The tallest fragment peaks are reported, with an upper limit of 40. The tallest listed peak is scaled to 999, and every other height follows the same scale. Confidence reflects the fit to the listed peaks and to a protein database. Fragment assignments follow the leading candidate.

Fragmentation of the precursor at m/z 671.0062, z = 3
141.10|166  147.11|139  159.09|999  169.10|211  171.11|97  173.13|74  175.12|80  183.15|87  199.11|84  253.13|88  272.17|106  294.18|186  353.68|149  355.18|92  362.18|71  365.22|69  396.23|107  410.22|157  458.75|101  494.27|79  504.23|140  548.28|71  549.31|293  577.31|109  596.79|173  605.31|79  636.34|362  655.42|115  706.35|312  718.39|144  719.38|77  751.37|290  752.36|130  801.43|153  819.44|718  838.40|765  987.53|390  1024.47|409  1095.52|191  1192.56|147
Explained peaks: W immonium (159.09), y_8 (838.40), b_7 (819.44), y_9 (1024.47), b_9 (987.53), y_6 (636.34), b_6 (706.35), y_5 (549.31), y_7 (751.37), internal PA (169.10), y_10 (1095.52), y_2 (294.18), y_11 2+ (596.79), internal PA-CO (141.10), b_7 2+ (410.22), b_7-H2O (801.43), b_6 2+ (353.68), y_11 (1192.56), internal PLQHEL (718.39), y_9-NH3 2+ (504.23), y_1 (147.11), b_5 (577.31), b_8 2+ (458.75), a_2 (171.11), internal PAW (355.18), b_2 (199.11), b_9 2+ (494.27), internal PLQHE (605.31), y_3 (365.22)
ID: TPLQHELPAWSDSPSAFK
How sure: 0.99
Other candidates: none found
PTMs: none
Monoisotopic mass: 2009.9847 Da
Precursor mass error: +6.0 ppm
Intensity explained: 88%
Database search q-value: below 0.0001
Protein match: 5'-nucleotidase domain-containing protein 3 (Nt5dc3, Q3UHB1)
Protein positions: 519-536

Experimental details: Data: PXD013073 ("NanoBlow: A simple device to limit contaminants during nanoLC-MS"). The sample under study is from Mus musculus. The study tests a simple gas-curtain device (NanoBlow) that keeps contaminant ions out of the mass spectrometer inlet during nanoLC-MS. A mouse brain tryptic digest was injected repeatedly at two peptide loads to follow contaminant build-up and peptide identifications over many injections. Sample details: material: brain tryptic digest; dose: 100 ng peptide injected. Peptides were produced with trypsin as the protease. Spectra were recorded on Q Exactive using HCD fragmentation.